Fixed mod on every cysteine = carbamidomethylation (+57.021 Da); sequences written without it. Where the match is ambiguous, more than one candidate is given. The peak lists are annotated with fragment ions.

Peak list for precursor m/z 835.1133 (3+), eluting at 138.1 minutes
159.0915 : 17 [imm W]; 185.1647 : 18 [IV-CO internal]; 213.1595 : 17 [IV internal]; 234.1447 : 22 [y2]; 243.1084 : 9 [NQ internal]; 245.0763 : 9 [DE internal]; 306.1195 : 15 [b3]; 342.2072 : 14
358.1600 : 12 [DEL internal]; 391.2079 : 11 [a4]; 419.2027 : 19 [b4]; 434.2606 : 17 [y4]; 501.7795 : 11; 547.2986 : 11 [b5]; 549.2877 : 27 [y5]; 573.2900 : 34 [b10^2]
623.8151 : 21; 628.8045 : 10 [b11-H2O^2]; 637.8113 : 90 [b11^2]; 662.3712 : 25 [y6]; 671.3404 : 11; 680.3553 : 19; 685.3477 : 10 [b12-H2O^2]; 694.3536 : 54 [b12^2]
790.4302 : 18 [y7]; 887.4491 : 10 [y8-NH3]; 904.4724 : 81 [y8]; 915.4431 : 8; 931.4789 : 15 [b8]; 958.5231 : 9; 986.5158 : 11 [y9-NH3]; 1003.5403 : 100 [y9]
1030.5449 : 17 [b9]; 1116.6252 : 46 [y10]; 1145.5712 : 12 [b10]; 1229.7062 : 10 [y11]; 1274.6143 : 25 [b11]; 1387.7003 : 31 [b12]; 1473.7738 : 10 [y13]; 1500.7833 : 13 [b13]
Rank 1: (pyro)-QGHIKPTWVDELIVNQIDTVSK (near certain, 99%)
Molecular formula: C113H179N29O35
Share of listed intensity explained: 90%
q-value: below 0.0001
Source protein: Hydrogenase large subunit (mbhL1, O66895)
Protein's organism: Aquifex aeolicus
Order not fixed by the main ion series: Q1-H3, P6-W8, T19-V20, S21-K22

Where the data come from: The sample was prepared from Aquifex aeolicus. Recorded for this sample: strain: VF5; material: cells; medium: SME mineral medium with thiosulfate under H2/CO2; time: late exponential phase; extract: total protein extract (5% SDS), S-Trap digestion. The peptides come from proteins digested with trypsin. Data were collected with HCD fragmentation on Q Exactive.